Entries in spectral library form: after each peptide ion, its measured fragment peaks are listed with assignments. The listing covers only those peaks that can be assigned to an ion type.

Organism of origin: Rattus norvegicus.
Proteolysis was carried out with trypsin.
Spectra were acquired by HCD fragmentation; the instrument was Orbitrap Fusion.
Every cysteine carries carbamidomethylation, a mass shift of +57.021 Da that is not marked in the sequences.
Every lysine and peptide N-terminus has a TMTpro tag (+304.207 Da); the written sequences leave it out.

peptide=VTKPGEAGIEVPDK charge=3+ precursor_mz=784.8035
305.215 563 intact tag
332.204 73 y3++
376.289 253 a1
404.283 449 b1
451.321 691 y1
469.321 263 b3++
487.320 46 b2-H2O
505.331 76 b2
534.359 73 int TK
566.348 172 y2
610.881 216 b6++
646.397 51 b7++
663.401 999 y3
674.909 230 b8++
731.451 60 b9++
731.953 69 b9++ iso1
762.469 146 y4
795.971 260 b10++
891.510 55 y5
937.635 163 b3
1061.617 79 y7
1132.654 49 y8
1415.775 48 y11
Conf.: very strong

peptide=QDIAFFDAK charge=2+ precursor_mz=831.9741
120.081 112 imm(F)
229.118 28 int DI
305.214 294 intact tag
405.278 93 a1
433.272 230 b1
451.320 568 y1
522.357 559 y2
548.300 999 b2
633.389 89 a3
637.383 133 y3
661.384 409 b3
704.425 41 a4
732.421 407 b4
784.452 155 y4
851.494 50 a5
879.488 185 b5
931.519 104 y5
1002.556 111 y6
1026.559 63 b6
1115.638 66 y7
1141.583 173 b7
Conf.: very strong